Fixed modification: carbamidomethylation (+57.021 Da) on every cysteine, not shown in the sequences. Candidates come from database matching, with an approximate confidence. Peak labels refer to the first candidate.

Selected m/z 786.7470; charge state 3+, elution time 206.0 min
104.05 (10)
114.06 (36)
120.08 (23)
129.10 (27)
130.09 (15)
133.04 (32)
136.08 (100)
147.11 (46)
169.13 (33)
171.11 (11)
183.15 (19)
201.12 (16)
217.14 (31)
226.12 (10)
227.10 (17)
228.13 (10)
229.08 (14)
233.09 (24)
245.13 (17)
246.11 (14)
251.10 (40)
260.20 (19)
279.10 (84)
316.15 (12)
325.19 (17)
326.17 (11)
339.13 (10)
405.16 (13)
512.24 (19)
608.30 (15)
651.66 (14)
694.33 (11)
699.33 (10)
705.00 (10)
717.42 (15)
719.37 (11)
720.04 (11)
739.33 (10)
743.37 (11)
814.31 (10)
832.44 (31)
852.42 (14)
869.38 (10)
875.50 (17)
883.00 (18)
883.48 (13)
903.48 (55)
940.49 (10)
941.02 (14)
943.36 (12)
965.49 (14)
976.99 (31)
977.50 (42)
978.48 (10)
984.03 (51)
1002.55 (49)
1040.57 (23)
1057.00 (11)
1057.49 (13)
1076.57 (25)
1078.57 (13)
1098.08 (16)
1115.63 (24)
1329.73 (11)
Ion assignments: y(1) (147.11); y(2) (260.20); y(6) (717.42); y(7) (832.44); y(8) (903.48); y(9) (1002.55); y(10) (1115.63); y(16) 2+ (883.00); y(18) 2+ (984.03); y(19) 2+ (1040.57); y(20) 2+ (1098.08); b(2) (279.10); y(1)-H2O (129.10); y(1)-NH3 (130.09); b(13)-H2O 2+ (719.37); a(2) (251.10); internal LG (171.11); internal IS (201.12); internal NL (228.13); internal DIS (316.15); immonium Y (136.08)
Best hit: YDISDLGQHTLIVADTENLLK
ID confidence: 99%
Chemical formula: C104H168N26O36; Precursor error: +3.3 ppm; Explained intensity: 49%; Cleavages seen: 11 of 20; Taxon: Homo sapiens; Neutral mass: 2357.219 Da

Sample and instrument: The specimen is from Homo sapiens. Recorded for this sample: material: colorectal tissue, microdissected cells (FFPE); clinical group: adenoma. Note that fragmentation was by HCD.